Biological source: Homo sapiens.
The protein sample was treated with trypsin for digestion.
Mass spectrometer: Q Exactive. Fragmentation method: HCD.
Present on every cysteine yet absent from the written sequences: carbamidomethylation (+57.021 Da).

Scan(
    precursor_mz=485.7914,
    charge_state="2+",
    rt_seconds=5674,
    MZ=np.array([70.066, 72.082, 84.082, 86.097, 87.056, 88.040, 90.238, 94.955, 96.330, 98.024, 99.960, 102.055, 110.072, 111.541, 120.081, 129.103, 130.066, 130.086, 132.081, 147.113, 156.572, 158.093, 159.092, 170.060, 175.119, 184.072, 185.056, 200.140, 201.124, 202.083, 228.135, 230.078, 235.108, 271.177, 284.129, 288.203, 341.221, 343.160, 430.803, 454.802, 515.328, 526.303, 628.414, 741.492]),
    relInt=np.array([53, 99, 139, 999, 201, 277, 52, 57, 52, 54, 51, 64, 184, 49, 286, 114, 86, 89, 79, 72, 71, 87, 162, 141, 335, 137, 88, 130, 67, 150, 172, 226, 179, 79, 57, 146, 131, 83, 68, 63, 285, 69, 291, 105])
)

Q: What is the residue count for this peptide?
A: Length: 8 residues.

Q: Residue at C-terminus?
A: R, arginine.

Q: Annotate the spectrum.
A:
175.119 y1 +R
288.203 y2 +I
515.328 y4 +NI
628.414 y5 +L
741.492 y6 +L
230.078 b2 +ND
343.160 b3 +L
158.093 y1-NH3
271.177 y2-NH3
87.056 a1
202.083 a2
200.140 LN-CO internal
228.135 LN internal
341.221 LLN internal
86.097 L/I immonium
88.040 D immonium

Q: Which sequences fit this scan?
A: NDLLNIIR 99%